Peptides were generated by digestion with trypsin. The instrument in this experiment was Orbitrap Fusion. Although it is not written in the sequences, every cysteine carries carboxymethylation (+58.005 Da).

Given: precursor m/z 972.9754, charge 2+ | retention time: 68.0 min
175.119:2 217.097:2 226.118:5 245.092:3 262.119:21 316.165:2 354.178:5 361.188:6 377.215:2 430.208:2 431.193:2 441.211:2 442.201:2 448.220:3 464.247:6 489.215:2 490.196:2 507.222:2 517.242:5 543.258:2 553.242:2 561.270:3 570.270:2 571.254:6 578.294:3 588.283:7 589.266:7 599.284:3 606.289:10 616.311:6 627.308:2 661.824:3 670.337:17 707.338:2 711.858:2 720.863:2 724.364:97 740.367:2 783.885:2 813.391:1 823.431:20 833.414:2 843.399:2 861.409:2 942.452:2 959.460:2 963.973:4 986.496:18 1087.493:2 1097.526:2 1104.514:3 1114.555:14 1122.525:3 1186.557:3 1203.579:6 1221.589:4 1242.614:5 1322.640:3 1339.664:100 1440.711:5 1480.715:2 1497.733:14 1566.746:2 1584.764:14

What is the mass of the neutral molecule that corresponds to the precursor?
Mass (neutral) 1943.936 Da, computed as (m/z − 1.00728) × 2.

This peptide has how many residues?
The peptide has 17 residues.

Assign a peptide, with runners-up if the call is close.
FNVSGTPQQYVPYSTTR - very strong

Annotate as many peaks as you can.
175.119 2 y_1+
217.097 2 ?
226.118 5 internal PQ
245.092 3 b_2-NH3+
262.119 21 b_2+
316.165 2 ?
354.178 5 internal PQQ
361.188 6 b_3+
377.215 2 y_3+
430.208 2 b_4-H2O+
431.193 2 b_4-NH3+
441.211 2 ?
442.201 2 ?
448.220 3 b_4+
464.247 6 y_4+
489.215 2 ?
490.196 2 ?
507.222 2 ?
517.242 5 internal PQQY
543.258 2 ?
553.242 2 ?
561.270 3 ?
570.270 2 ?
571.254 6 ?
578.294 3 a_6+
588.283 7 b_6-H2O+
589.266 7 b_6-NH3+
599.284 3 ?
606.289 10 b_6+
616.311 6 internal PQQYV
627.308 2 y_5+
661.824 3 y_11-NH3++
670.337 17 y_11++
707.338 2 y_6-NH3+
711.858 2 y_12-H2O++
720.863 2 y_12++
724.364 97 y_6+
740.367 2 y_13-H2O++
783.885 2 y_14-H2O++
813.391 1 b_8-H2O+
823.431 20 y_7+
833.414 2 y_15-H2O++
843.399 2 ?
861.409 2 ?
942.452 2 ?
959.460 2 b_9+
963.973 4 prec-H2O++
986.496 18 y_8+
1087.493 2 ?
1097.526 2 y_9-NH3+
1104.514 3 b_10-H2O+
1114.555 14 y_9+
1122.525 3 b_10+
1186.557 3 ?
1203.579 6 b_11-H2O+
1221.589 4 b_11+
1242.614 5 y_10+
1322.640 3 y_11-NH3+
1339.664 100 y_11+
1440.711 5 y_12+
1480.715 2 y_13-NH3+
1497.733 14 y_13+
1566.746 2 y_14-H2O+
1584.764 14 y_14+